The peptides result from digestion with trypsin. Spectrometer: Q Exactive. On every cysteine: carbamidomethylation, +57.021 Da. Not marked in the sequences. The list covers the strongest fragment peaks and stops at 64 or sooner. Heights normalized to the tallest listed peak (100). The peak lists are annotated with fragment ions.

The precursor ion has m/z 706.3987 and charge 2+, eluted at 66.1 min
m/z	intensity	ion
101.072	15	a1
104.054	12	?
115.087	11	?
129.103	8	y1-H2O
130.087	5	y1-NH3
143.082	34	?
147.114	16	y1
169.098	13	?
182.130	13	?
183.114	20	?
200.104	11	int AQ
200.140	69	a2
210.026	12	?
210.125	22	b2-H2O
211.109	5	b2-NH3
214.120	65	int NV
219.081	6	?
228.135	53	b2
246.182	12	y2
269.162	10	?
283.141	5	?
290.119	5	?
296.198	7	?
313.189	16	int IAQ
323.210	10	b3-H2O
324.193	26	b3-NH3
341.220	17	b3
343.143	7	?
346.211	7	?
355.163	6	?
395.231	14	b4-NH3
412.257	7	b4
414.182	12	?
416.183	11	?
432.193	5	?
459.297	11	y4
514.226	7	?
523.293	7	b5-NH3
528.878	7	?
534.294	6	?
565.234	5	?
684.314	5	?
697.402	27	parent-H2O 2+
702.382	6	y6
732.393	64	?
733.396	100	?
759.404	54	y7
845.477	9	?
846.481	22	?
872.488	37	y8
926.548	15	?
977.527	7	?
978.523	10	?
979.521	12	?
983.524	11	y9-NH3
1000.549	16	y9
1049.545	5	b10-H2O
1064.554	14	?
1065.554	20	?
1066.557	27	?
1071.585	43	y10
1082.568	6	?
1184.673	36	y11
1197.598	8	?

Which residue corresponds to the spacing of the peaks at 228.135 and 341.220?
A residue mass of 113.084, that of leucine or isoleucine (L/I), matches the observed gap of 113.085.

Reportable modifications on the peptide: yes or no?
No reportable modification.

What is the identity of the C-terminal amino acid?
K = lysine.

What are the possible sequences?
QVIAQIGNENVVK (0.99)

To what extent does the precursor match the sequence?
The calculated m/z is 706.3988, so the error is -0.2 ppm.

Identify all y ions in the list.
y1, y2, y4, y6, y7, y8, y9, y10 and y11.